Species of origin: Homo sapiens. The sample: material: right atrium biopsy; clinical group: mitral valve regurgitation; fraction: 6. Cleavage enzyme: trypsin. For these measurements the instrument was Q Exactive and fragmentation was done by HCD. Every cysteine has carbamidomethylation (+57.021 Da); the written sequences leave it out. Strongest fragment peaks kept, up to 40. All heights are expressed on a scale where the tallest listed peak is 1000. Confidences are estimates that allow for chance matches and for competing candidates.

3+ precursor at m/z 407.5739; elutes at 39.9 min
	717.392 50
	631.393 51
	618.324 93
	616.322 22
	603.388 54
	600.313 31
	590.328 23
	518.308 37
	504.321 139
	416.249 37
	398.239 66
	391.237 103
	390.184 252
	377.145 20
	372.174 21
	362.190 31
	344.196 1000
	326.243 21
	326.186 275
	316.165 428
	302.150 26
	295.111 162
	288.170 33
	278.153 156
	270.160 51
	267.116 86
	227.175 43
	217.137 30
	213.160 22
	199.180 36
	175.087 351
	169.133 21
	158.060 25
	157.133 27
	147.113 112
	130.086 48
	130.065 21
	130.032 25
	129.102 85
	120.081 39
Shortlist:
1. KLSSW[+15.9949]VLLMK, 0.90
PTMs: oxidation on W5; Molecular formula: C57H97N13O14S; Calculated monoisotopic mass: 1219.6999 Da; Bonds covered: 6 of 9; Organism: Homo sapiens
What each peak is:
129.102: y1-H2O
130.086: y1-NH3
147.113: y1
278.153: y2
326.243: int(VLL)
377.145: int(SSW[+15.9949])
391.237: y3
398.239: b4-H2O
416.249: b4
504.321: y4
590.328: a5
600.313: b5-H2O
603.388: y5
618.324: b5
717.392: b6